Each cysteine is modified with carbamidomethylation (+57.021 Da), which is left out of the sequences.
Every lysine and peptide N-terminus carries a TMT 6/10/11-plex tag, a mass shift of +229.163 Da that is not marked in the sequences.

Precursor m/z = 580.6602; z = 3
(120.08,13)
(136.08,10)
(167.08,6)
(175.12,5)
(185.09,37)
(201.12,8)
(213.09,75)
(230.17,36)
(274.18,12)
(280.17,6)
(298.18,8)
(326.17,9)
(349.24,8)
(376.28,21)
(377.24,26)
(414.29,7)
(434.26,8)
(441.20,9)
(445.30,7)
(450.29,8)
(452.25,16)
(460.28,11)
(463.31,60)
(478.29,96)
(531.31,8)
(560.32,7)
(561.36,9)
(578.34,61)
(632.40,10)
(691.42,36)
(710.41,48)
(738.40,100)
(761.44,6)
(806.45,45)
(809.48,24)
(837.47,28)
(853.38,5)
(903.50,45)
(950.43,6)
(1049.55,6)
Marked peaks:
376.28 → y1
463.31 → y2
578.34 → y3
691.42 → y4
806.45 → y5
903.50 → y6
452.25 → y6++
377.24 → b1
478.29 → b2
738.40 → b4
837.47 → b5
1049.55 → b7
445.30 → y2-H2O
560.32 → y3-H2O
460.28 → b2-H2O
349.24 → a1
450.29 → a2
710.41 → a4
809.48 → a5
185.09 → internal PD-CO
213.09 → internal PD
326.17 → internal PDL
441.20 → internal PDLD
120.08 → imm F
136.08 → imm Y
230.17 → cleaved tag
Rank 1: FTPYVPDLDSK (0.99)
Mods: only the fixed ones
Monoisotopic mass: 1738.9547 Da
Precursor mass error: +2.3 ppm
Matched intensity: 89%
Bonds covered: 9 of 10
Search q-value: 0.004
Measured neutral mass: 1738.959 Da

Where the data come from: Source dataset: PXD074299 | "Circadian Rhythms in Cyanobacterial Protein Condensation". The sample comes from Synechococcus elongatus PCC 7942 = FACHB-805. Conditions of this sample: strain: PCC 7942; time: dawn; extract: insoluble pellet fraction. Proteins were cut into peptides with trypsin. These are HCD spectra acquired on Orbitrap Fusion Lumos.